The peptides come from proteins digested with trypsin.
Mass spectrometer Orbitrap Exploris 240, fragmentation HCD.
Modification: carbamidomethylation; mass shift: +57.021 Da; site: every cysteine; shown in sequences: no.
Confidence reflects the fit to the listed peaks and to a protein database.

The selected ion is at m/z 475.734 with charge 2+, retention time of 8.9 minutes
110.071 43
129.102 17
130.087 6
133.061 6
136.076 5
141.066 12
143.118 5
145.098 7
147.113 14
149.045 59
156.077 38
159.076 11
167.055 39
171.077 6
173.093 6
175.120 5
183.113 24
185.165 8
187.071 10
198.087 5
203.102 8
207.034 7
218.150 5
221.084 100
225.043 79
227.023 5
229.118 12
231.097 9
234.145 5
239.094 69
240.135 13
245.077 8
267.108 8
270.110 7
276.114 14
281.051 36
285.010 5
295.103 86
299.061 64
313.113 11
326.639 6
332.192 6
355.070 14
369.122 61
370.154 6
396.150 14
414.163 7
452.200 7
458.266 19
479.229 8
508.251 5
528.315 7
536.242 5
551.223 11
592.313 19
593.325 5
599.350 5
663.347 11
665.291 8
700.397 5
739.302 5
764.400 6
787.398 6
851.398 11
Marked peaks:
129.102  y1-H2O
130.087  y1-NH3
147.113  y1
159.076  a2
187.071  b2
218.150  y2
270.110  b3-H2O
332.192  y3
479.229  y4
528.315  y5-CH4SO
592.313  y5
599.350  y6-CH4SO
663.347  y6
700.397  y7-CH4SO
764.400  y7
Peptide matches:
1) ADTALM[Oxidation]NAK, fairly confident, 90%
Elemental formula: C38H67N11O15S; Monoisotopic mass: 949.4539 Da; Explained intensity: 12%; Residues the ladder does not order: A1-D2